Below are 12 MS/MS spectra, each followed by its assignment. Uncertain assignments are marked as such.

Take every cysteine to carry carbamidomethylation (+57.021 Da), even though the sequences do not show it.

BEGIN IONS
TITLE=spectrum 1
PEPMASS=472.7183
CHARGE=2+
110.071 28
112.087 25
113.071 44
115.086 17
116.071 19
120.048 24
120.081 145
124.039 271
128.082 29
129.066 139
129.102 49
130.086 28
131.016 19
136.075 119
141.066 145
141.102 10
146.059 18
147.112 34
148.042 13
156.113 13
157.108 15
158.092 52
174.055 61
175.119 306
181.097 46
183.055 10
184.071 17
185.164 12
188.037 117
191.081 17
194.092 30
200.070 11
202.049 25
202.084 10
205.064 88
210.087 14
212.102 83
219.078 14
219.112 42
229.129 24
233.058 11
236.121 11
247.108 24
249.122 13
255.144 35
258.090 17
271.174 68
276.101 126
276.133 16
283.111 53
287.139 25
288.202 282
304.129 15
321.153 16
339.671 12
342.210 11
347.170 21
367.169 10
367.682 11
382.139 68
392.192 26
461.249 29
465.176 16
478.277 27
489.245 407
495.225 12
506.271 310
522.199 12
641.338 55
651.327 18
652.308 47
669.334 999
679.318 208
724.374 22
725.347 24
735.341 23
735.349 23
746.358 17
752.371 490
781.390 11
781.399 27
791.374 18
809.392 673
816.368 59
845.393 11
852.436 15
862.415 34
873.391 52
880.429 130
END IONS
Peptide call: none found

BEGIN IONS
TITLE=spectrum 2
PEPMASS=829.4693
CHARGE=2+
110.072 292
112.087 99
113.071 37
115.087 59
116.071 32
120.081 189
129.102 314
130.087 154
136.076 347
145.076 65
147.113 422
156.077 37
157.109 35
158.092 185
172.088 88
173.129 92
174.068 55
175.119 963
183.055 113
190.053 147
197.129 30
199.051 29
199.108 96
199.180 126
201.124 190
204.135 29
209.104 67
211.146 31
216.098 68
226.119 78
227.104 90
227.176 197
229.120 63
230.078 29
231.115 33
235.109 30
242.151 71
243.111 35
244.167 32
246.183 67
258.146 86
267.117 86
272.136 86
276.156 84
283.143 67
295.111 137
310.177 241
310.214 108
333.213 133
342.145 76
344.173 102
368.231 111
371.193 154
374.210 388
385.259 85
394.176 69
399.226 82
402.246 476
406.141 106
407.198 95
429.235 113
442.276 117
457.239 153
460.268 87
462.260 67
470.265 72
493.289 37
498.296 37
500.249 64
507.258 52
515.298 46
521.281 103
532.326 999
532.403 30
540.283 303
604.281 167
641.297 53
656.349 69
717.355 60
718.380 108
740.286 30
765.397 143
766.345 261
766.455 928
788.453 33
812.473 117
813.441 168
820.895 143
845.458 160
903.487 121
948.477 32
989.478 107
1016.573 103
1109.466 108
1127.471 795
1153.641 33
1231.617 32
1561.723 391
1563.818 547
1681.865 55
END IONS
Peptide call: unidentified

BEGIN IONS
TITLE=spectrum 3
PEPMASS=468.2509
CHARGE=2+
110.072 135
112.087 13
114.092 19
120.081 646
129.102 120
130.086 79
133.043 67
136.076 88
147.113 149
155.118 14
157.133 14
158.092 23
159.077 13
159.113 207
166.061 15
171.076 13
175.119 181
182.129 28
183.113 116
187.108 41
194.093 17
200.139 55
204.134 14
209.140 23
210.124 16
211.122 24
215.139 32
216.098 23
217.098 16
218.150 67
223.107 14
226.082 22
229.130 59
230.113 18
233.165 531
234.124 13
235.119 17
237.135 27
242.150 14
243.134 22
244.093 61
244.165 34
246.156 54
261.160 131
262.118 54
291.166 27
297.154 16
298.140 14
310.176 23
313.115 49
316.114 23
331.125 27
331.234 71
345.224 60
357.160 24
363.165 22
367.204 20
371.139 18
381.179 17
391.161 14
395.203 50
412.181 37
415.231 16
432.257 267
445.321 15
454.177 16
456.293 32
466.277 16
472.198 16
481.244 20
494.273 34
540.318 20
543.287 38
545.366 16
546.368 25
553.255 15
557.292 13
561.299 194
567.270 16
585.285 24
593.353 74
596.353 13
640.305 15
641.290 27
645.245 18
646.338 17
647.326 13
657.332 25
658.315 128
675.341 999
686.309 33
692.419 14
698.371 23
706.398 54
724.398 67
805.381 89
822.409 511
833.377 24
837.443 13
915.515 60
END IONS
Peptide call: IFNESVAR
How sure: confident, 99%
Alternative assignments: -
Peak identities:
175.119	y1
246.156	y2
345.224	y3
432.257	y4
561.299	y5
675.341	y6
822.409	y7
261.160	b2
158.092	y1-NH3
229.130	y2-NH3
415.231	y4-NH3
543.287	y5-H2O
657.332	y6-H2O
658.315	y6-NH3
805.381	y7-NH3
233.165	a2
159.113	internal SV-CO
187.108	internal SV
216.098	internal NE-CO
226.082	internal NE-H2O
234.124	internal FN-CO
244.093	internal NE
262.118	internal FN
313.115	internal NES-H2O
331.125	internal NES
391.161	internal FNE
112.087	immonium R-NH3
120.081	immonium F

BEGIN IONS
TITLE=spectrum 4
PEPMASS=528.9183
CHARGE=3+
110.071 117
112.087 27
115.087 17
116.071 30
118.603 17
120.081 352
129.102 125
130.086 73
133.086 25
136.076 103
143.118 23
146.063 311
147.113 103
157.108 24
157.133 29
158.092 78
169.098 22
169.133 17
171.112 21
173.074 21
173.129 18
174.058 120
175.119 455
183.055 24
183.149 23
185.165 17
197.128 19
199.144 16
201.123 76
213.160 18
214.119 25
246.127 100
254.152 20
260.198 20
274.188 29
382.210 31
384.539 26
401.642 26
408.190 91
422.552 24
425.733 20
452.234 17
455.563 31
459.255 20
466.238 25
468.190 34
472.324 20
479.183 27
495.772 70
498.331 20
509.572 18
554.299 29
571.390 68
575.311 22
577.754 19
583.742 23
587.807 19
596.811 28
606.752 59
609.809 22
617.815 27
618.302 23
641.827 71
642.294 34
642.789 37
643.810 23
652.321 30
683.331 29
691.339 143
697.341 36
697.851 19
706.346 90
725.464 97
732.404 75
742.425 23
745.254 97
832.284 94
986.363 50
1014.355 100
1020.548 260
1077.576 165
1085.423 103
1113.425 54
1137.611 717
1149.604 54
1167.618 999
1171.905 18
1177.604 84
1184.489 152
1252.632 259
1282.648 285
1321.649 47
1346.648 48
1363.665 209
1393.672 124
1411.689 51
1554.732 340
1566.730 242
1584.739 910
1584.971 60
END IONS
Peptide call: unidentified

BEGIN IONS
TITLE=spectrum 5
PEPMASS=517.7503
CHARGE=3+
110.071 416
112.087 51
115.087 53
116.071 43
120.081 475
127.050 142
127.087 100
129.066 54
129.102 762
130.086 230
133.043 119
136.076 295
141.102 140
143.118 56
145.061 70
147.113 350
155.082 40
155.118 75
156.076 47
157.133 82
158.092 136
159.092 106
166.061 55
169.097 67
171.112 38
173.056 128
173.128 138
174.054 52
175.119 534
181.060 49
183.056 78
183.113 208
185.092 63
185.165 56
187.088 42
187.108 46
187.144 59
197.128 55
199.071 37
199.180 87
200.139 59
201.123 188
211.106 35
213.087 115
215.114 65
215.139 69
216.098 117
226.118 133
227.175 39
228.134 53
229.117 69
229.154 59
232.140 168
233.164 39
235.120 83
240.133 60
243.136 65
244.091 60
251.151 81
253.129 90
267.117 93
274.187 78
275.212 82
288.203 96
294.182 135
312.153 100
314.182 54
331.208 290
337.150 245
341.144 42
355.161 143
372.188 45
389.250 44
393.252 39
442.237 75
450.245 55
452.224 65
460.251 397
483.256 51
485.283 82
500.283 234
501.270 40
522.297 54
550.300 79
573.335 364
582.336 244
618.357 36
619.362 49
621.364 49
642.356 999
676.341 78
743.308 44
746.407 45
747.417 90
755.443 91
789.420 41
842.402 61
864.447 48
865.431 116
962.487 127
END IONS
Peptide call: none found

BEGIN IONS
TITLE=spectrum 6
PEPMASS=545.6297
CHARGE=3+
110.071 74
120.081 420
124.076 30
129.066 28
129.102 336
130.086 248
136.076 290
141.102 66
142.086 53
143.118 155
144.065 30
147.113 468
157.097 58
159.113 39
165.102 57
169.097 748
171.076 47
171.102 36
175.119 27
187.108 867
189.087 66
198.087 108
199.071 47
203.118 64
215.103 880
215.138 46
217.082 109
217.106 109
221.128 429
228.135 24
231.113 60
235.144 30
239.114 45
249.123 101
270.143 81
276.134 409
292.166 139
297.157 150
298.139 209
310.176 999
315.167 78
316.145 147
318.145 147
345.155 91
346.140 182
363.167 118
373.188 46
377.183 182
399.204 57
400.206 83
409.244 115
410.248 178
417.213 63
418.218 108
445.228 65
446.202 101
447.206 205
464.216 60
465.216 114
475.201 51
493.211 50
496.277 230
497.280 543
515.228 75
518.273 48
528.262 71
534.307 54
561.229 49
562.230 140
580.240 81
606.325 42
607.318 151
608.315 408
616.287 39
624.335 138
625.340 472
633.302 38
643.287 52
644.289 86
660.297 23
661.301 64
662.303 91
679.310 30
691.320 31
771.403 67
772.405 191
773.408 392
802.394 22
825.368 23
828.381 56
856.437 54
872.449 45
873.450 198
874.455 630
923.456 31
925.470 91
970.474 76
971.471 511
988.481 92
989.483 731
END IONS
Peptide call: no peptide assigned

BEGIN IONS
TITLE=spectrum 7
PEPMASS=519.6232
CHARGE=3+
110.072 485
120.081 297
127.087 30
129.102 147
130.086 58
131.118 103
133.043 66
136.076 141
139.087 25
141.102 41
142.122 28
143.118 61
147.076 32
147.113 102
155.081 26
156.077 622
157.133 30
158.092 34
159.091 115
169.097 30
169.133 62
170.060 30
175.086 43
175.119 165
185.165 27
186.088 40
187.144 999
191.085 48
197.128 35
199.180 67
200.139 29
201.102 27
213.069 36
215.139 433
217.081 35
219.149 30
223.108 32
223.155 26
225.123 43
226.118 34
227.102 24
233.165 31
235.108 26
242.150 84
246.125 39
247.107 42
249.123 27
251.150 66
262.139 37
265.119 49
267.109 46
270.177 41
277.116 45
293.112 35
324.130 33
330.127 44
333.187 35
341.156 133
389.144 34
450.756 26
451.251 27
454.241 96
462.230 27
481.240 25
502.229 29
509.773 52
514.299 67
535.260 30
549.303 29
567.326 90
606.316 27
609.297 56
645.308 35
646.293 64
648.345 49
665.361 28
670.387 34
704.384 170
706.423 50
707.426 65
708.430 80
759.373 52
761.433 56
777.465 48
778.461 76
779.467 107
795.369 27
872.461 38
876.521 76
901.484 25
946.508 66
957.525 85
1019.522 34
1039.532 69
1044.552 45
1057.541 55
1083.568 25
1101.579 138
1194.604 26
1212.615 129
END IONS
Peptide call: none found

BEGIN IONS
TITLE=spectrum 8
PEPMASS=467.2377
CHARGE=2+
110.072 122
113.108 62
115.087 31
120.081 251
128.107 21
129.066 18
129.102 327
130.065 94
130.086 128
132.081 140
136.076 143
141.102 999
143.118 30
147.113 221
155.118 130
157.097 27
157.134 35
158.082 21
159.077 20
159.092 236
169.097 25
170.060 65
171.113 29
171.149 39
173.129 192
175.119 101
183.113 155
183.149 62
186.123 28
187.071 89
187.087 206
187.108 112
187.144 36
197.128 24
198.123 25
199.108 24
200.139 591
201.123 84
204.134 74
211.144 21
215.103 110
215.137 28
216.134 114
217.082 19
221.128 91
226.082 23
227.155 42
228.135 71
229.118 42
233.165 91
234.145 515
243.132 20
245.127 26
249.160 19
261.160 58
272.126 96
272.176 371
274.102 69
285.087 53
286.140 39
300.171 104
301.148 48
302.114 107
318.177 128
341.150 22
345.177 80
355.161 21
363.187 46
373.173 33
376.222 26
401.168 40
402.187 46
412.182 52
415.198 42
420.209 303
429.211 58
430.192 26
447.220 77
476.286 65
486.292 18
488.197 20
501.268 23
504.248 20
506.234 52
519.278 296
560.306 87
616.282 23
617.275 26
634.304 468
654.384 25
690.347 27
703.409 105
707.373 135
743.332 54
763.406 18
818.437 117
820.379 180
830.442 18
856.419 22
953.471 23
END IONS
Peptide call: LWDVGESK
How sure: confident, 99%
Alternative assignments: -
Peak identities:
147.113	y1
234.145	y2
363.187	y3
420.209	y4
519.278	y5
634.304	y6
820.379	y7
300.171	b2
415.198	b3
129.102	y1-H2O
130.086	y1-NH3
216.134	y2-H2O
345.177	y3-H2O
501.268	y5-H2O
617.275	y6-NH3
272.176	a2
272.126	internal DVG
274.102	internal GES
286.140	internal VGE
373.173	internal VGES
401.168	internal DVGE
159.092	immonium W

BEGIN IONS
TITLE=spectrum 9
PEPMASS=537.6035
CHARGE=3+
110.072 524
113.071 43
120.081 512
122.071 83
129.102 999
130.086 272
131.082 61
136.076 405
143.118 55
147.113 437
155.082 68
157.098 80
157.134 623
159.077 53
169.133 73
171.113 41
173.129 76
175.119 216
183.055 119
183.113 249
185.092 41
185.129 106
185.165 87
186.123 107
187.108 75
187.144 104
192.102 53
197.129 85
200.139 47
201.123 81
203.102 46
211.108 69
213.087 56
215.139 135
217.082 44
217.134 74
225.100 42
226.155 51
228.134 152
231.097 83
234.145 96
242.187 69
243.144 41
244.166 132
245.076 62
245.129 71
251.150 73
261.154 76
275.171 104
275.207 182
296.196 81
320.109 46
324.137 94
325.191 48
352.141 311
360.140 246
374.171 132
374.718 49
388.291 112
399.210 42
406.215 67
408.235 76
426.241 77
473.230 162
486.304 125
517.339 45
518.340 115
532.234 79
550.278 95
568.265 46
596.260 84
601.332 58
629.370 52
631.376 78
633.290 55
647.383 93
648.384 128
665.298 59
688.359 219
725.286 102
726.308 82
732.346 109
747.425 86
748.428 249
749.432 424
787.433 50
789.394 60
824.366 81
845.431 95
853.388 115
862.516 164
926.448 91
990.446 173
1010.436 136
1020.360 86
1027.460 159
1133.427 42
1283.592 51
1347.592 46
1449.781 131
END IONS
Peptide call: not identified

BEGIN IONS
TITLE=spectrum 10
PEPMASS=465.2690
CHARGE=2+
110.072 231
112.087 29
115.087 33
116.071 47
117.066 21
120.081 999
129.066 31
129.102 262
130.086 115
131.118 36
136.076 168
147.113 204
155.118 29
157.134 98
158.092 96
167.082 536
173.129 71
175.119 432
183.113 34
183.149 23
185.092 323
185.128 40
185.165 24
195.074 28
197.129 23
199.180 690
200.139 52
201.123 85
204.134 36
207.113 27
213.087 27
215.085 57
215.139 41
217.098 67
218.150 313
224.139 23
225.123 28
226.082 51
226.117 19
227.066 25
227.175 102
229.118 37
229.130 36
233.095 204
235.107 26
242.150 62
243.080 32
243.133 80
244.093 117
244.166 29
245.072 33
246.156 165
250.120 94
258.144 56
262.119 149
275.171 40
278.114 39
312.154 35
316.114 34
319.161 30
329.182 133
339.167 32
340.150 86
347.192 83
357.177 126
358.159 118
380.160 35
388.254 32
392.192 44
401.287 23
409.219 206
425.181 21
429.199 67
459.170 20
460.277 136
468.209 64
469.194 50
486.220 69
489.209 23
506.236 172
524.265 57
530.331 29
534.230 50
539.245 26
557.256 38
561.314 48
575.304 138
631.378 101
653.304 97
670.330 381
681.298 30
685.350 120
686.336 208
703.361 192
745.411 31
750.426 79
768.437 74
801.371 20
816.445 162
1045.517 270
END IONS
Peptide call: LLQDLEAK
How sure: confident, 99%
Alternative assignments: -
Peak identities:
147.113	y1
218.150	y2
347.192	y3
460.277	y4
575.304	y5
703.361	y6
816.445	y7
227.175	b2
129.102	y1-H2O
130.086	y1-NH3
200.139	y2-H2O
201.123	y2-NH3
329.182	y3-H2O
685.350	y6-H2O
686.336	y6-NH3
199.180	a2
340.150	internal DLE-H2O
357.177	internal LQD
358.159	internal DLE
429.199	internal DLEA
486.220	internal QDLE

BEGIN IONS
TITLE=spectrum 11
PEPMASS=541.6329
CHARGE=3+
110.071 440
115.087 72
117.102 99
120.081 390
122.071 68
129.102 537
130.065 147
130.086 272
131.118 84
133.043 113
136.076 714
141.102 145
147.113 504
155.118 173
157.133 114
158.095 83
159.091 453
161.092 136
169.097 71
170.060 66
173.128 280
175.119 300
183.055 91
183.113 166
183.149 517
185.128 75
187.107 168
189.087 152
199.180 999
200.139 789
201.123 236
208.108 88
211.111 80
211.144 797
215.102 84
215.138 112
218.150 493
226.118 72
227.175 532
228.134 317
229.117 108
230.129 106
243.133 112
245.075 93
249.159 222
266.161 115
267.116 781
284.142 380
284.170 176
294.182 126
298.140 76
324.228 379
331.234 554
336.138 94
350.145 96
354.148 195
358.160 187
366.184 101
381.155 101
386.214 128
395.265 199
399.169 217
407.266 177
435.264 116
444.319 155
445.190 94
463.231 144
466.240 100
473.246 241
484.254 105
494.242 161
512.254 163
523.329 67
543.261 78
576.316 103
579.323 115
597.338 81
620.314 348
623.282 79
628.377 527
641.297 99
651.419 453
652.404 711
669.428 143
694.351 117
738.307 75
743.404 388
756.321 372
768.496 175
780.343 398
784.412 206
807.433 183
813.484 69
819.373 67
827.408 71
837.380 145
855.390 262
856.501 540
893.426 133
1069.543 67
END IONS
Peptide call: none found

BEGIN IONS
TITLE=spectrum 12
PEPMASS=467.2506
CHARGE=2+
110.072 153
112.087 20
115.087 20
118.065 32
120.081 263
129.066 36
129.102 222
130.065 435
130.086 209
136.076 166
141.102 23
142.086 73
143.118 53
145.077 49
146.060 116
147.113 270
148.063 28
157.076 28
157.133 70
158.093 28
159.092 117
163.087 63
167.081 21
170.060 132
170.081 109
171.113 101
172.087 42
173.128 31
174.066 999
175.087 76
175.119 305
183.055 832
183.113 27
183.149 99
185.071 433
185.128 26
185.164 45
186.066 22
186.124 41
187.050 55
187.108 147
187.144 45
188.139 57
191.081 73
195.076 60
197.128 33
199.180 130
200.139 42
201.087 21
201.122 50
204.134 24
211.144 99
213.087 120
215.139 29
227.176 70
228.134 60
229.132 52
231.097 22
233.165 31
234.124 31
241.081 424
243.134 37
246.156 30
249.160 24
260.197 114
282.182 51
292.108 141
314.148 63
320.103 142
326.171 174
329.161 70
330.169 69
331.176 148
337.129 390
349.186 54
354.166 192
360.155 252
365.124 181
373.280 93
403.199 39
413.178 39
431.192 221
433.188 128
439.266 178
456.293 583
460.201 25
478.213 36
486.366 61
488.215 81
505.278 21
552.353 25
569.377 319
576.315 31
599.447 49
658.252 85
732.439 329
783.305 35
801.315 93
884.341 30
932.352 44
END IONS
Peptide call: unassigned

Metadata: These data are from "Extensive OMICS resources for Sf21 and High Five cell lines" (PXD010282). Species listed for the study: Spodoptera frugiperda and Trichoplusia ni. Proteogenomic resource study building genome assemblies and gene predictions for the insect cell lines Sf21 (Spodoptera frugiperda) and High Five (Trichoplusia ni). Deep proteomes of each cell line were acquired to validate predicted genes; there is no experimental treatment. Digestion: trypsin. Fragment m/z values are singly charged equivalents where a charge could be assigned, and as recorded otherwise.